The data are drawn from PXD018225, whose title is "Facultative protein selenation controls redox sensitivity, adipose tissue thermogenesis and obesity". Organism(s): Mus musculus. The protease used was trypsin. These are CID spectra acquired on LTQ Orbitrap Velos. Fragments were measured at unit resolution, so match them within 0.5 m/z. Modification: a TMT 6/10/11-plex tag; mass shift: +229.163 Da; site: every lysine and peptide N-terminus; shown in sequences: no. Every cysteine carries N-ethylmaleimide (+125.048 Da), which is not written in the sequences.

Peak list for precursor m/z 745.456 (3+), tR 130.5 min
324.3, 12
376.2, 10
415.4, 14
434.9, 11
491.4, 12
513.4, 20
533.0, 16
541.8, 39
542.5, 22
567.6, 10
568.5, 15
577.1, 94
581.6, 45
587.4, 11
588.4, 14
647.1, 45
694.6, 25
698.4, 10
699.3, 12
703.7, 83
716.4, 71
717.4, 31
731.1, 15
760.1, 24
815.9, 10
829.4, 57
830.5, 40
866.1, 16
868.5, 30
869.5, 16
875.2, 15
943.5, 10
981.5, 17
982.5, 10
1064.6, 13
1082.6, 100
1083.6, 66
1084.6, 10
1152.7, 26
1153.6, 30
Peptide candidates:
  GLLPEELTPLILE[Dehydrated]TQK: 0.65
  GLLPEELTPLILET[Dehydrated]QK: 0.25
These differ only in where the modification sits.
Species: Mus musculus
Assigned peaks for the first candidate: y1 (376.2); y5(2+) (415.4); b6(2+) (434.9); b7(2+) (491.4); b3 (513.4); b8(2+) (541.8); y8(2+) (577.1); b9-H2O(2+) (581.6); y3-H2O (587.4); y3-NH3 (588.4); b10(2+) (647.1); b11-H2O(2+) (694.6); y4-H2O (698.4); y4-NH3 (699.3); b11(2+) (703.7); y4 (716.4); y4 iso1 (717.4); b12(2+) (760.1); b13(2+) (815.9); y5 (829.4); b14(2+) (866.1); b6 (868.5); b6 iso1 (869.5); b7 (981.5); b7 iso1 (982.5); b8-H2O (1064.6); b8 (1082.6); b8 iso1 (1083.6); y8 (1152.7)